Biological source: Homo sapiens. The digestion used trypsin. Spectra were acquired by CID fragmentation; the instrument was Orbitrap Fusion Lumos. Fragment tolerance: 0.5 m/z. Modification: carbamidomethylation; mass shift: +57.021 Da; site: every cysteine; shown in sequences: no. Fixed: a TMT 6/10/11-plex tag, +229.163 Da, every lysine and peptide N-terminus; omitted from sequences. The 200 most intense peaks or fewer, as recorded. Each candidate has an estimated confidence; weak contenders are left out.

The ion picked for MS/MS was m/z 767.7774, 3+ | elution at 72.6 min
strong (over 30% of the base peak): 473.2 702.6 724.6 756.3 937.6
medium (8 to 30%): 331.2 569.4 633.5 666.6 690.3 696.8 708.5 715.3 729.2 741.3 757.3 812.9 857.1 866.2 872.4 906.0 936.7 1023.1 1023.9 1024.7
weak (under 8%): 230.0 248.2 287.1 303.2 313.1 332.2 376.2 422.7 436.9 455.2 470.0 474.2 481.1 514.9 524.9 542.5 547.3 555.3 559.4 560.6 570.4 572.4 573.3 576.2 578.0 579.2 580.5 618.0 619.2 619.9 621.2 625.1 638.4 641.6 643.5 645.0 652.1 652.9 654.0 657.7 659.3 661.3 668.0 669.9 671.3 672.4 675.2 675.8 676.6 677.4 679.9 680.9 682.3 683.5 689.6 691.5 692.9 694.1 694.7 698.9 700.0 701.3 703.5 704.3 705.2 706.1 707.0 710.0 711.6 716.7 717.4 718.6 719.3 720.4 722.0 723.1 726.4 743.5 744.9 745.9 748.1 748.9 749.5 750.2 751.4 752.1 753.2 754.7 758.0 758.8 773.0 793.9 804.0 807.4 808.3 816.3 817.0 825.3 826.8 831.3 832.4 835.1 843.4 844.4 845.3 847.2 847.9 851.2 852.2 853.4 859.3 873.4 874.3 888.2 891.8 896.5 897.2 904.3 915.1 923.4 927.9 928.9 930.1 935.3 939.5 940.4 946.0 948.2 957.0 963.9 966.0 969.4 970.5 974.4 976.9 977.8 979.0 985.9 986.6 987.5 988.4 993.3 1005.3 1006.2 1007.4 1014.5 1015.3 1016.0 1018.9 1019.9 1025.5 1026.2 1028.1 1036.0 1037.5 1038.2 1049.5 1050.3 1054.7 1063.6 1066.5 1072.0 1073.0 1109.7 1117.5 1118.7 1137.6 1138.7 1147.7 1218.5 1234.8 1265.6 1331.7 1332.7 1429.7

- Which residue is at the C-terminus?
  Lysine (K).

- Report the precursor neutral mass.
  Neutral mass: 2300.310 Da; formula: (m/z − 1.00728) × 3.

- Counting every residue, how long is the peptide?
  Length: 15 residues.

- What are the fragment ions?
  {"376.2": "y1", "473.2": "y2", "572.4": "y3", "659.3": "y4", "756.3": "y5", "715.3": "y11 2+", "937.6": "y13 2+", "985.9": "y14 2+", "331.2": "b1", "872.4": "b4", "633.5": "b8 2+", "690.3": "b9 2+", "555.3": "y3-NH3", "825.3": "y6-H3PO4", "1331.7": "y11-H3PO4", "724.6": "b10-H3PO4 2+", "773.0": "b11-H3PO4 2+", "812.9": "b11-H2O 2+", "866.2": "b13-H3PO4 2+", "906.0": "b13-H2O 2+", "303.2": "a1", "569.4": "b7 2+ or y9-H3PO4 2+", "666.6": "y10 2+ or y11-H3PO4 2+", "474.2": "y2 13C", "573.3": "y3 13C", "757.3": "y5 13C", "873.4": "b4 13C"}

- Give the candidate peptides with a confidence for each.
  1) TPSKPPAQLS[+79.9663]PSVPK: very high

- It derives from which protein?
  DNA repair protein XRCC1 (XRCC1, P18887), residues 257 to 271.